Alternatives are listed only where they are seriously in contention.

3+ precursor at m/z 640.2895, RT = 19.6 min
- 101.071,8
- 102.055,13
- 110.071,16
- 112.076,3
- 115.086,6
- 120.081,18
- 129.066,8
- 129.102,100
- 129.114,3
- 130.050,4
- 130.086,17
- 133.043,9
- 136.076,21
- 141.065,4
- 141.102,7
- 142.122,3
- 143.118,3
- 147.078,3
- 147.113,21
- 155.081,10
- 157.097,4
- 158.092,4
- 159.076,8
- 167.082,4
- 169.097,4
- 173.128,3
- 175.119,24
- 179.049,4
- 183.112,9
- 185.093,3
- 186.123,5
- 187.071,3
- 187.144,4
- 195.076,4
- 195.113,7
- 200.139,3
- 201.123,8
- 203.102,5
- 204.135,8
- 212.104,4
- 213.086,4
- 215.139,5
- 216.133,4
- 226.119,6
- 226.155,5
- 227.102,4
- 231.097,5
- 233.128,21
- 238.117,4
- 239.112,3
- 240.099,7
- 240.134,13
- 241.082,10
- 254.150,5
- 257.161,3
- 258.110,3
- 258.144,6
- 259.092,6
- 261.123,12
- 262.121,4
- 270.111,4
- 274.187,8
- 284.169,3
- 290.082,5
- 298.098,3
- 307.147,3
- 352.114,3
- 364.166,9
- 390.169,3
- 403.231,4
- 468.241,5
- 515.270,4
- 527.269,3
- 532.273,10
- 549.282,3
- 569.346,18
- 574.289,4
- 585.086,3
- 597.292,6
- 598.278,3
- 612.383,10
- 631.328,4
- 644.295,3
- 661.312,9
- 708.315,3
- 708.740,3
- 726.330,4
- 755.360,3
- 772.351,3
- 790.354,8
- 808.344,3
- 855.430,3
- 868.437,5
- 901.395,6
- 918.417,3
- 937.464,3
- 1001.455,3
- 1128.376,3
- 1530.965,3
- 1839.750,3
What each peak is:
* 101.07 = immonium Q
* 102.06 = a1
* 129.11 = immonium R
* 158.09 = y1-NH3
* 175.12 = y1
* 201.12 = a2
* 257.16 = y2-NH3
* 274.19 = y2
* 403.23 = y3
* 468.24 = b4-H2O
* 532.27 = y4
* 597.29 = b5-H2O
* 598.28 = b5-NH3
* 644.30 = y5-NH3
* 661.31 = y5
* 726.33 = b6-H2O
* 772.35 = y6-H2O
* 790.35 = y6
* 901.40 = y7-NH3
* 918.42 = y7
Candidate: EVKEEEEQQEEEEVR
Certainty: good, 95%
Runners-up: nothing close
Theoretical neutral mass: 1917.8440 Da
Mass error: +1.4 ppm
Bonds covered: 7 of 14
Measured neutral mass: 1917.847 Da

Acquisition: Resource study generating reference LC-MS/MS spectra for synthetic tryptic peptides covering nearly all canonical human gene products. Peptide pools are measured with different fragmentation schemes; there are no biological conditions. Sample conditions: run type: standard. Peptides were fragmented with HCD. Origin: chemical peptide synthesis.